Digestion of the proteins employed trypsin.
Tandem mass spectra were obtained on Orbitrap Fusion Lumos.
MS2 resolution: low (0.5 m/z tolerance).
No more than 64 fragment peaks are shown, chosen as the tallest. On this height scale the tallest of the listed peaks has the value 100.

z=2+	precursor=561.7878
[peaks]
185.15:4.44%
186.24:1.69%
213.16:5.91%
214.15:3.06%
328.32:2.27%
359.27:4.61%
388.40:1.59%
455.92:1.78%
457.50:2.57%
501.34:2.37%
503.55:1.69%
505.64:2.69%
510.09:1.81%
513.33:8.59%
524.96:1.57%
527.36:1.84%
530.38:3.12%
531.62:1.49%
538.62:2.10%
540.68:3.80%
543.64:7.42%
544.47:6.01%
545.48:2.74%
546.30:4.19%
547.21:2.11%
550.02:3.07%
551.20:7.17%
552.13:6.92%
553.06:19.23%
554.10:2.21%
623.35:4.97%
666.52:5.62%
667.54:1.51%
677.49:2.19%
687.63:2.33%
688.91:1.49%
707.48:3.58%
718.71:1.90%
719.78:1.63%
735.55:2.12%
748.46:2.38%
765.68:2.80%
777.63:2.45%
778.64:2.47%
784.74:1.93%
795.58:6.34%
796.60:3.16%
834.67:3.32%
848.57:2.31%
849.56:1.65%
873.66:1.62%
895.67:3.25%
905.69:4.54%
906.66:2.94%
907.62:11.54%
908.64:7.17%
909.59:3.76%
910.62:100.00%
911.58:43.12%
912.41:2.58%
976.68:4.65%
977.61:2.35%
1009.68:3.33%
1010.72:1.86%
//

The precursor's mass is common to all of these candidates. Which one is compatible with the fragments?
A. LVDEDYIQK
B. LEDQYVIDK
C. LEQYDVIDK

Option: A; peptide: LVDEDYIQK. The b and y ion matches total 14 for A, 5 for B and 4 for C.

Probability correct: 99%
Marked peaks: 328.32 = b3, 388.40 = y3, 457.50 = b4, 553.06 = prec-H2O++, 666.52 = y5, 667.54 = y5 M+1, 707.48 = a6, 735.55 = b6, 777.63 = y6-H2O, 795.58 = y6, 796.60 = y6 M+1, 848.57 = b7, 910.62 = y7, 911.58 = y7 M+1, 976.68 = b8, 977.61 = b8 M+1, 1009.68 = y8, 1010.72 = y8 M+1